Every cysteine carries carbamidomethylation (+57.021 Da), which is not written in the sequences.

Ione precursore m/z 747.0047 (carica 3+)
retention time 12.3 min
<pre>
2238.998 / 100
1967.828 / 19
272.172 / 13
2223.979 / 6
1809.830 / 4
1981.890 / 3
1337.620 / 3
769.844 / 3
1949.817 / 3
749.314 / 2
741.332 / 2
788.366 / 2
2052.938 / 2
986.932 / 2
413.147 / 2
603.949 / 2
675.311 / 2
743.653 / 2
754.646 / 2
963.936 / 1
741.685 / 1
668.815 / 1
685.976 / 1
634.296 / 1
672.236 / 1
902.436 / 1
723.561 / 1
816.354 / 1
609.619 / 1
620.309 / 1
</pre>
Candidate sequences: {"WAGDPHVEVHHADGASWDPR": 0.90}
Modifications: none; Calculated mass: 2237.9991 Da; Bonds covered: 6 of 19; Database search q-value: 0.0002; Source protein: Ribosomal RNA small subunit methyltransferase A (rsmA, B2UR67); Precursor neutral mass: 2237.992 Da; Order taken from the database: G3-D4, P5-A12, G14-D18, P19-R20
Fragment matches: 272.172 -> y2, 668.815 -> b12 2+, 741.332 -> p-NH3 3+, 788.366 -> y7, 1809.830 -> y16, 1949.817 -> b18-H2O, 1967.828 -> b18, 1981.890 -> y18, 2052.938 -> y19, 2238.998 -> p

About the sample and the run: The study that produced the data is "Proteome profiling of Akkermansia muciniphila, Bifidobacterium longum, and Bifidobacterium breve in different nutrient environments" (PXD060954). The sample under study is from Akkermansia muciniphila ATCC BAA-835. The proteins were cleaved with trypsin. The mass spectrometer was timsTOF Pro.